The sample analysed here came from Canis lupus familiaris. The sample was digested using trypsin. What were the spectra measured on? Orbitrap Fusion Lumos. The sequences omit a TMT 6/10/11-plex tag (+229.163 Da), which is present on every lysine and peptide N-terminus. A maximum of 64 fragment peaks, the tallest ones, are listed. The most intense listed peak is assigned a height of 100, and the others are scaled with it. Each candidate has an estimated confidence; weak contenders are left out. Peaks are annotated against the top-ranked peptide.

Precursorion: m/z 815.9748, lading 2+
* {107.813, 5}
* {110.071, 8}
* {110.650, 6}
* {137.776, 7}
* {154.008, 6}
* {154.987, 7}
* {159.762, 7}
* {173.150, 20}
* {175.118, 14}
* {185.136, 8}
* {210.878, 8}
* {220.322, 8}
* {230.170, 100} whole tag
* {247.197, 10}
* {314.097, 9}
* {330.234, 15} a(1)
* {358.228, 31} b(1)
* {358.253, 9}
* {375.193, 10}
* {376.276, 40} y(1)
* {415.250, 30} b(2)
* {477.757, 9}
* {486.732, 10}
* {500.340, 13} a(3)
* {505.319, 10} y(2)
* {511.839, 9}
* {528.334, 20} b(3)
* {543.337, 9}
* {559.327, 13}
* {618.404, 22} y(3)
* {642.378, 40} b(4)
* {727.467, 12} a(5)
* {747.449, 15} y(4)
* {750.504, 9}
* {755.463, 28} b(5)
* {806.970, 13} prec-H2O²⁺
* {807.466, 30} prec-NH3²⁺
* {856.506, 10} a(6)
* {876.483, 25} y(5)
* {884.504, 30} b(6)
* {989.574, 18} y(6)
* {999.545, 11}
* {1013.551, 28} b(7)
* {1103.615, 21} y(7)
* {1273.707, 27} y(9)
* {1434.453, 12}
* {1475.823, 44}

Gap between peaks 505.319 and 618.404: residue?
Taking the difference yields 113.085, in agreement with leucine or isoleucine (L/I), residue mass 113.084.

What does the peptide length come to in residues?
Peptide length = 10 residues.

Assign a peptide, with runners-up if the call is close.
QGLNLEELEK (confidence 99%)

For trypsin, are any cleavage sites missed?
There are none.

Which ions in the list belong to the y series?
y1, y2, y3, y4, y5, y6, y7 and y9.

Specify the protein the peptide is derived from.
Guanine nucleotide-binding protein-like 3 (GNL3, A0A8P0NB34), residues 424 to 433.

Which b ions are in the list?
b1, b2, b3, b4, b5, b6 and b7.